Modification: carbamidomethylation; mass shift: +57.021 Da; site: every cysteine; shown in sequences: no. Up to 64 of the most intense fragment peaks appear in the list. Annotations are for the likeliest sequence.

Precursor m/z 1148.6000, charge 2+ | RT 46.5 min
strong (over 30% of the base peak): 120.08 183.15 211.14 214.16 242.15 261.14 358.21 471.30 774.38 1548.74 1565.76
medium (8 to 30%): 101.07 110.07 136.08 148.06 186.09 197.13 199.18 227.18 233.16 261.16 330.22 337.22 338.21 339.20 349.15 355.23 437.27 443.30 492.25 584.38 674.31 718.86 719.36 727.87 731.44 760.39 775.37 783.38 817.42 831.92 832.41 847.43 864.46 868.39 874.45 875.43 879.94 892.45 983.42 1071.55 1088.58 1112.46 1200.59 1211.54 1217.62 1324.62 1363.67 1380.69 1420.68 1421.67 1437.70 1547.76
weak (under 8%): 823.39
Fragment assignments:
101.07,a1
110.07,Imm-H
120.08,Imm-F
136.08,Imm-Y
148.06,y1
183.15,internal PL-28
186.09,internal GQ
197.13,internal PV
199.18,internal IL-28
211.14,internal PL
214.16,a2
227.18,internal IL
242.15,b2
261.14,y2
337.22,b3-18
338.21,b3-17
339.20,internal QPL
349.15,internal YGQ
355.23,b3
358.21,internal PLF
437.27,b4-17
471.30,internal PLFI
674.31,internal PVEYGQ
719.36,b13^2
731.44,y6
774.38,b14-18^2
783.38,b14^2
823.39,b15-17^2
831.92,b15^2
864.46,a8
874.45,b8-18
875.43,b8-17
879.94,b16-17^2
892.45,b8
1071.55,b10-17
1088.58,b10
1200.59,b11-17
1217.62,b11
1380.69,b12
1420.68,b13-17
1437.70,b13
1547.76,b14-18
1548.74,b14-17
1565.76,b14
Shortlist:
* QILVEN[Deamidated]GHPVEYGQPLFIIE: good
Elemental formula: C107H162N24O32 | Intensity explained: 79% | Cleavages seen: 11 of 19 | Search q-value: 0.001 | Measured neutral mass: 2295.185 Da | Residues the ladder does not order: Q1-I2, V4-H8, P9-V10, L16-I18

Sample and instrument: This one is from Methylomonas sp. Recorded for this sample: strain: DH-1; material: cells; medium: nitrate mineral salts medium with 20% methane. The digestion used trypsin. Data were collected with HCD fragmentation on Q Exactive Plus.